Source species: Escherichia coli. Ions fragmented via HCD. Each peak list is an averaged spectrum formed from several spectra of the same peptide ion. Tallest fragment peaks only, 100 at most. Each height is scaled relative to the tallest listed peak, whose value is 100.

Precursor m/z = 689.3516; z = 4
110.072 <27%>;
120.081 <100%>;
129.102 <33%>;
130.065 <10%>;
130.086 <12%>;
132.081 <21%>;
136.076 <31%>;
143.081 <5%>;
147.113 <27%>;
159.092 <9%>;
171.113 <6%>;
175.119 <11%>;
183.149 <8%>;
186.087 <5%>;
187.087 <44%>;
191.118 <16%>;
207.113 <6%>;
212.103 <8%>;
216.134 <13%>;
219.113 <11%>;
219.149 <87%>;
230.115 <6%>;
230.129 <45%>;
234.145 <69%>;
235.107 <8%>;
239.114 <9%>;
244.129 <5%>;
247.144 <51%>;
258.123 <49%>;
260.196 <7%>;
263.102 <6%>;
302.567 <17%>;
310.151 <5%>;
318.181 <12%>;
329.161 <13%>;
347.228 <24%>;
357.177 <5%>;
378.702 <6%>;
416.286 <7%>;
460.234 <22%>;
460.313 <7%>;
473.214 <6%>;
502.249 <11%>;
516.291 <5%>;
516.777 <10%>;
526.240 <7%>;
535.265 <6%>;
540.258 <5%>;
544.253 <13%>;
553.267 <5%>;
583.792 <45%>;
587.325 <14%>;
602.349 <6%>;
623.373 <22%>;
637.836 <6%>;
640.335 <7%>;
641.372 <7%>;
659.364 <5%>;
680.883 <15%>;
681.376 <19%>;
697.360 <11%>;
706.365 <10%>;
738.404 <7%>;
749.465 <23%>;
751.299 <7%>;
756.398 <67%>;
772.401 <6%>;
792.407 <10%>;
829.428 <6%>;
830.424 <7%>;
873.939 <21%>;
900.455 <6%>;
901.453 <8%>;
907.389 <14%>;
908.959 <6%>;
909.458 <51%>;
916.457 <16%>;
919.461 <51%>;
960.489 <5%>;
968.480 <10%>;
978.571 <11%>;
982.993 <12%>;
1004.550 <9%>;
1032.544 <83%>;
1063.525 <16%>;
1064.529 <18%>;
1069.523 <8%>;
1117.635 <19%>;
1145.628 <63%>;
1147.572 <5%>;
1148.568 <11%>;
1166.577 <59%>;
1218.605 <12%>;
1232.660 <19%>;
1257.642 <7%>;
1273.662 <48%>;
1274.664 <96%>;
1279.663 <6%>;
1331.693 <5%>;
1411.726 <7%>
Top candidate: AWAATQSGAFKNEIIPTGGHDADGVLK (prob. 90%)
Modifications: none
Chemical formula: C122H188N34O39
Theoretical neutral mass: 2753.3773 Da
Bond coverage: 10 of 26
Order not fixed by the main ion series: A1-W2, A4-I14, G18-D21, A22-D23, G24-V25
Annotated peaks: 147.113 [y1], 260.196 [y2], 416.286 [y4], 602.349 [y6], 968.480 [y10], 1069.523 [y11], 535.265 [y11^2+], 357.177 [y11^3+], 1166.577 [y12], 583.792 [y12^2+], 1279.663 [y13], 640.335 [y13^2+], 258.123 [b2], 329.161 [b3], 129.102 [y1-H2O], 130.086 [y1-NH3], 1148.568 [y12-H2O], 230.129 [a2], 244.129 [int. AAT], 110.072 [imm(H)], 120.081 [imm(F)], 159.092 [imm(W)]